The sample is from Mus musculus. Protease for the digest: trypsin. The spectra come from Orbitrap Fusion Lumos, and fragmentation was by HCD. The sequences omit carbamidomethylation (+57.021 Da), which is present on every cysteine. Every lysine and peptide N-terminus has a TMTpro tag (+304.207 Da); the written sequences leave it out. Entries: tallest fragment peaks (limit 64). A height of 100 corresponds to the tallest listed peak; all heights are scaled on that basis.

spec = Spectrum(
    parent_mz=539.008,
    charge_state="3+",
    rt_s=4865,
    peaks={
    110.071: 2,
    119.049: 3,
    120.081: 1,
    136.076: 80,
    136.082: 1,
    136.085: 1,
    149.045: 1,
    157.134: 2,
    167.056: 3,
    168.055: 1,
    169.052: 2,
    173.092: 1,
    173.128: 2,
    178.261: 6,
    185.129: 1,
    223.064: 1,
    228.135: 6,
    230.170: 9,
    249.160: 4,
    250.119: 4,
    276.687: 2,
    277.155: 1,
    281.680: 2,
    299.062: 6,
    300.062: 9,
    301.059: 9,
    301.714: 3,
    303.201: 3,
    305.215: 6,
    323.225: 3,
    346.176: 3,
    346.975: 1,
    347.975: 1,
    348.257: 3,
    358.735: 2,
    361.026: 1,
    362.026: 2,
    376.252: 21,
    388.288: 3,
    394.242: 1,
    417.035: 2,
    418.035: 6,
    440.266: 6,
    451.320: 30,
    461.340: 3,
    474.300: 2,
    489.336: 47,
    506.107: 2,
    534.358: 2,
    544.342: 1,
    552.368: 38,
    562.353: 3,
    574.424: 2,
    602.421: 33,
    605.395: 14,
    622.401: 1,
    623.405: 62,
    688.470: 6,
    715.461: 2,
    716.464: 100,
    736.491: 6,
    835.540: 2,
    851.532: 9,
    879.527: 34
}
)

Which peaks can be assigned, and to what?
451.32 y(1)+ +K | 552.37 y(2)+ +T | 276.69 y(2)++ | 623.41 y(3)+ +A | 736.49 y(4)+ +I | 376.25 b(1)+ +A | 489.34 b(2)+ +I | 602.42 b(3)+ +L | 716.46 b(4)+ +N | 879.53 b(5)+ +Y | 534.36 y(2)-H2O+ | 605.40 y(3)-H2O+ | 303.20 y(3)-H2O++ | 348.26 a(1)+ | 461.34 a(2)+ | 574.42 a(3)+ | 688.47 a(4)+ | 851.53 a(5)+ | 157.13 internal IA-CO | 173.09 internal AT | 185.13 internal IA | 228.14 internal LN | 249.16 internal YI-CO | 277.16 internal YI | 136.08 Y immonium | 305.22 intact tag

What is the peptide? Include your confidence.
AILNYIATK
Match probability: 99%

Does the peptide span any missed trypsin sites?
No missed sites.

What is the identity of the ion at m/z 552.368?
It is y(2)+ at m/z 552.368: the last 2 residues (TK), charge 1+.